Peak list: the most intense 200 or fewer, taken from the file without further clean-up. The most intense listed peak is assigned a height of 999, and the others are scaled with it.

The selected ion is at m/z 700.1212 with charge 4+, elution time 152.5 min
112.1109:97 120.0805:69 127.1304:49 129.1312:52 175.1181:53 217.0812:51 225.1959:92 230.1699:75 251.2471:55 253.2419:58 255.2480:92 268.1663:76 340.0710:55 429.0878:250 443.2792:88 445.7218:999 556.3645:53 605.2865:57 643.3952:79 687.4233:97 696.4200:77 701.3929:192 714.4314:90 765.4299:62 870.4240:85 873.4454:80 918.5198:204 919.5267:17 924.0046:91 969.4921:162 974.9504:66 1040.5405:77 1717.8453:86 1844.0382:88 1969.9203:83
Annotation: b7 918.5198; y9 969.4921; b5 714.4314; b2 443.2792; b4 643.3952; y10 1040.5405; b5-H2O 696.4200; int APV 268.1663; cleaved tag 230.1699; immonium F 120.0805; y5 605.2865; y1 175.1181; b3 556.3645; tag reporter 129.1312; tag reporter 127.1304; b7 iso1 919.5267
Putative IDs:
#1 [TMT6plex]-NVISAFGLSEDQAPVAPPAVATEER - 0.90
Modified residues: a TMT 6/10/11-plex tag on the N-terminus; Calculated mass: 2796.4497 Da; Bonds covered: 9 of 24; Protein match: Trafficking from ER to golgi regulator (A0A3Q2E787); Location: 181-205; Protein's organism: Cyprinodon variegatus; Neutral mass: 2796.456 Da

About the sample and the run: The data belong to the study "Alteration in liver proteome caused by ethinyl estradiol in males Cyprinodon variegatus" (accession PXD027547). Species sampled: Cyprinodon variegatus. Conditions of this sample: run type: fraction series; material: liver; sex: male; TMT mix: 5 ethinyl estradiol 100 ng/L pools and 5 solvent control (DMSO) pools; time: 7 days exposure. Peptides were generated by digestion with trypsin. Instrument of acquisition: LTQ Orbitrap Elite.